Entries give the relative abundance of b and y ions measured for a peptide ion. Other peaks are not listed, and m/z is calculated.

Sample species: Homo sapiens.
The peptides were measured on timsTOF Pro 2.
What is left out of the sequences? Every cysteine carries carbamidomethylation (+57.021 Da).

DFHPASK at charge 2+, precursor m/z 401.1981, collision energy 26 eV
	234.145 (43) = y2
	305.182 (29) = y3
	400.162 (83) = b3
	402.235 (100) = y4
	497.214 (22) = b4
	539.294 (19) = y5
	568.251 (29) = b5
	655.283 (8) = b6
	686.362 (30) = y6

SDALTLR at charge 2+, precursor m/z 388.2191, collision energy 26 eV
	203.066 (4) = b2
	274.103 (19) = b3
	288.203 (16) = y2
	387.187 (4) = b4
	389.251 (100) = y3
	502.335 (57) = y4
	573.372 (87) = y5
	601.319 (10) = b6
	688.399 (32) = y6

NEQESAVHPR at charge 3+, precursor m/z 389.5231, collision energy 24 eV
	272.172 (58) = y2
	290.172 (37) = y5 2+
	333.688 (33) = y6 2+
	372.151 (13) = b3
	398.209 (24) = y7 2+
	409.231 (100) = y3
	508.299 (60) = y4
	526.760 (6) = y9 2+
	579.336 (52) = y5
	666.368 (36) = y6
	795.411 (30) = y7

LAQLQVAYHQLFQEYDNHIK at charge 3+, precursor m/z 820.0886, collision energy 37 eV
	313.187 (100) = b3
	397.256 (21) = y3
	426.271 (77) = b4
	459.719 (43) = y7 2+
	511.299 (40) = y4
	512.782 (38) = b9 2+
	523.749 (49) = y8 2+
	554.330 (73) = b5
	576.812 (33) = b10 2+
	597.283 (33) = y9 2+
	626.326 (47) = y5
	633.354 (52) = b11 2+
	653.398 (45) = b6
	706.888 (44) = b12 2+
	717.854 (49) = y11 2+
	724.435 (42) = b7
	770.917 (54) = b13 2+
	786.384 (30) = y12 2+
	789.389 (39) = y6
	867.915 (86) = y13 2+
	903.434 (66) = y14 2+
	918.432 (50) = y7
	952.968 (51) = y15 2+
	1016.997 (77) = y16 2+
	1046.490 (10) = y8
	1073.539 (45) = y17 2+
	1100.035 (36) = b18 2+
	1137.569 (46) = y18 2+
	1173.087 (36) = y19 2+
	1193.559 (10) = y9

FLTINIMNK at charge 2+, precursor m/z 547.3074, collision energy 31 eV
	261.156 (40) = y2
	261.160 (35) = b2
	362.207 (19) = b3
	392.196 (100) = y3
	505.280 (22) = y4
	619.323 (42) = y5
	732.407 (50) = y6
	833.455 (59) = y7
	833.459 (58) = b7
	946.539 (36) = y8